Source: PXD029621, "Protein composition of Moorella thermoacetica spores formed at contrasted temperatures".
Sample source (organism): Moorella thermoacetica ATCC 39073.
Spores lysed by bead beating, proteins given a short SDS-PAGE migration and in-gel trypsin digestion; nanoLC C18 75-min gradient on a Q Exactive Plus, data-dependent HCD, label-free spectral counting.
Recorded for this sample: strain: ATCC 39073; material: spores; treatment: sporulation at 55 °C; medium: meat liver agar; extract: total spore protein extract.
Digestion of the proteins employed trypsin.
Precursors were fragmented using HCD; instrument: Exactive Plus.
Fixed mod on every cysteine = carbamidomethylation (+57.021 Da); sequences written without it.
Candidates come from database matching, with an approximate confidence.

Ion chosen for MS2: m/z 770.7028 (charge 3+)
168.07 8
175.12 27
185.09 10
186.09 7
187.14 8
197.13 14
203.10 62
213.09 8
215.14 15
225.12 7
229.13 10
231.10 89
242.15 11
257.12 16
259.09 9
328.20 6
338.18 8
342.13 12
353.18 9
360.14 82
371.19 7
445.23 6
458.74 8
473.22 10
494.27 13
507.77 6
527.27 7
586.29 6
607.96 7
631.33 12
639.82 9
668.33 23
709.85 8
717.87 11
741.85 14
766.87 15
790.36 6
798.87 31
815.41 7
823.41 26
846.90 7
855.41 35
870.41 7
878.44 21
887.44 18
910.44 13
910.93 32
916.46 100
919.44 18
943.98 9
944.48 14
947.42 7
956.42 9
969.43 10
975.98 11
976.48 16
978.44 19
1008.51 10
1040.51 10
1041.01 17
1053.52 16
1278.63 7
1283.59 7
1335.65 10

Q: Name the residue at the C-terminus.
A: R = arginine.

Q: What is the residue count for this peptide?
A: A total of 20 residues.

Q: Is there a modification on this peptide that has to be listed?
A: Yes. Reportable: oxidation on M8.

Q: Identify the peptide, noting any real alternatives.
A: TEEIQLNM[+15.9949]GPQHPSTHGVYR
Posterior probability: 0.99
Next best: none

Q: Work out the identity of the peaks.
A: 175.12 [y1], 338.18 [y2], 494.27 [y4], 631.33 [y5], 916.46 [y8], 458.74 [y8^2+], 1053.52 [y9], 527.27 [y9^2+], 1278.63 [y11], 639.82 [y11^2+], 1335.65 [y12], 668.33 [y12^2+], 741.85 [y13^2+], 798.87 [y14^2+], 855.41 [y15^2+], 919.44 [y16^2+], 975.98 [y17^2+], 1040.51 [y18^2+], 231.10 [b2], 360.14 [b3], 473.22 [b4], 709.85 [y13-CH4SO^2+], 766.87 [y14-CH4SO^2+], 790.36 [y14-NH3^2+], 823.41 [y15-CH4SO^2+], 846.90 [y15-NH3^2+], 887.44 [y16-CH4SO^2+], 910.44 [y16-H2O^2+], 910.93 [y16-NH3^2+], 943.98 [y17-CH4SO^2+], 1008.51 [y18-CH4SO^2+], 213.09 [b2-H2O], 342.13 [b3-H2O], 978.44 [b18-NH3^2+], 203.10 [a2], 445.23 [a4], 185.09 [internal-PS], 242.15 [internal-IQ], 259.09 [internal-EE], 353.18 [internal-EIQ-H2O], 371.19 [internal-EIQ], 944.48 [y17-CH4SO^2+ iso1], 976.48 [y17^2+ iso1]

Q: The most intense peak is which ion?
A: m/z 916.46 is y8: the last 8 residues (PSTHGVYR), charge 1+.

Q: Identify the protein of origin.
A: NADH-quinone oxidoreductase subunit D (nuoD, Q2RJU4), residues 10 to 29 (shared; other genes: 1).

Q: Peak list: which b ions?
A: b2, b3 and b4.

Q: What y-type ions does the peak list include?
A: y1, y2, y4, y5, y8, y9, y11, y12, y13, y14, y15, y16, y17 and y18.